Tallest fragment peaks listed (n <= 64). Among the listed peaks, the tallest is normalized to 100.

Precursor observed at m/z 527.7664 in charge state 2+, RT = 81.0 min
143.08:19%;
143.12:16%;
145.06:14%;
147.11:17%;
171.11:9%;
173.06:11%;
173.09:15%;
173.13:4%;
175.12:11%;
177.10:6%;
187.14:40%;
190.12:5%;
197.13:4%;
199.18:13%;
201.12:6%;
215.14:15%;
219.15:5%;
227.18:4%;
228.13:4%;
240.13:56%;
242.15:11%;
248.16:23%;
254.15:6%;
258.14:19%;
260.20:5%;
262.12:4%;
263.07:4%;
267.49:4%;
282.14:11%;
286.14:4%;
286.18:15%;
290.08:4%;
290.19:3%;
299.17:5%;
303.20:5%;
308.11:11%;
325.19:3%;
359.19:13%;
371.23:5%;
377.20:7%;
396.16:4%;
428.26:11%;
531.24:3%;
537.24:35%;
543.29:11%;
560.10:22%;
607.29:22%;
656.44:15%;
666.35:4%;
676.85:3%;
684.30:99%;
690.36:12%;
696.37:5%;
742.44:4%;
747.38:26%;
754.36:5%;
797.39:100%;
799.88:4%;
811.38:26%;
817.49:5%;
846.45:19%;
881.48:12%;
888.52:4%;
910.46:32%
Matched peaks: 145.06 b1 | 147.11 y1 | 199.18 internal II-CO | 227.18 internal II | 240.13 b2-H2O | 248.16 y2 | 258.14 b2 | 290.08 internal C(cam)E | 308.11 internal FC(cam) | 359.19 y3-H2O | 371.23 b3 | 377.20 y3 | 537.24 y4 | 684.30 y5 | 797.39 y6
Possible sequences:
1. (carb)-TIIFC(cam)ETK	99%
Chemical formula: C46H75N11O15S
Monoisotopic mass: 1053.5165 Da
Precursor mass error: +1.7 ppm
Matched intensity: 46%
Bond coverage: 7 of 7
Protein match: Nucleolar RNA helicase 2 (DDX21, Q9NR30)
Species: Homo sapiens
Observed mass: 1053.518 Da

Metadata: organism=Homo sapiens. Sample conditions: strain: NB4; material: cells; medium: RPMI-1640; method: label-free nanoLC-MS/MS, Q Exactive, Top10 HCD. Digestion of the proteins employed trypsin. Fragmentation: HCD.